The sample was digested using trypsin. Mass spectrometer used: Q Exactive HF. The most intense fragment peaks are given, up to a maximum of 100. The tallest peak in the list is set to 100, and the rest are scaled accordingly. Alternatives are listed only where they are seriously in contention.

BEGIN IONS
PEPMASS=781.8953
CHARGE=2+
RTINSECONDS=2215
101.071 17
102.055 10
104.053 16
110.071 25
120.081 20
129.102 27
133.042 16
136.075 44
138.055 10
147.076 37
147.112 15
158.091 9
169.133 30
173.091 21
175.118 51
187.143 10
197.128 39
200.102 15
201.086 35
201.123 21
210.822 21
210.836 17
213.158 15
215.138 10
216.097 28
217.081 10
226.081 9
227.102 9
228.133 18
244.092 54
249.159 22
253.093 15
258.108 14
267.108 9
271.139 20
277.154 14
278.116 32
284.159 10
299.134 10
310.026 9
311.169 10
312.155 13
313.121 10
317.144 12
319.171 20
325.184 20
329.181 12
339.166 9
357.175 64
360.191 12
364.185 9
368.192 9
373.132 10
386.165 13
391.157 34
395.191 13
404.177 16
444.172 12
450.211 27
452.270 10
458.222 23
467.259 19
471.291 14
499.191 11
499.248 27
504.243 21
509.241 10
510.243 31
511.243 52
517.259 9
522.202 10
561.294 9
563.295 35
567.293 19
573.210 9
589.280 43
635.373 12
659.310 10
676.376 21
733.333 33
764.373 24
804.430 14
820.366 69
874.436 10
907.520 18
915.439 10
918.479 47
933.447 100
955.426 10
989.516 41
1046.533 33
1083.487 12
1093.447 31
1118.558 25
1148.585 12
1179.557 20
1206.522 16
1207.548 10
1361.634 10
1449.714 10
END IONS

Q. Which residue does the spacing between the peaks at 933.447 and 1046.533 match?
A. Observed 113.086, residue mass 113.084, matched to leucine or isoleucine (L/I).

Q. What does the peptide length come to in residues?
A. 15 residues in total.

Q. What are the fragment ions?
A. y9 at 933.45, y8 at 820.37, y5 at 589.28, y7 at 733.33, y10 at 1046.53, b5-H2O at 499.25, y1-H2O at 129.10, y9-H2O++ at 458.22, b2 at 201.12, y1 at 147.11, y9-H2O at 915.44, b3-H2O at 284.16, E immonium at 102.06, b5 at 517.26

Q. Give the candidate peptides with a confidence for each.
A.
- ISTNTILSGSPTDEK (almost certain, 99%)

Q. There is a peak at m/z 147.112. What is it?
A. Peak m/z 147.112 -> y1: the last residue (K), charge 1+.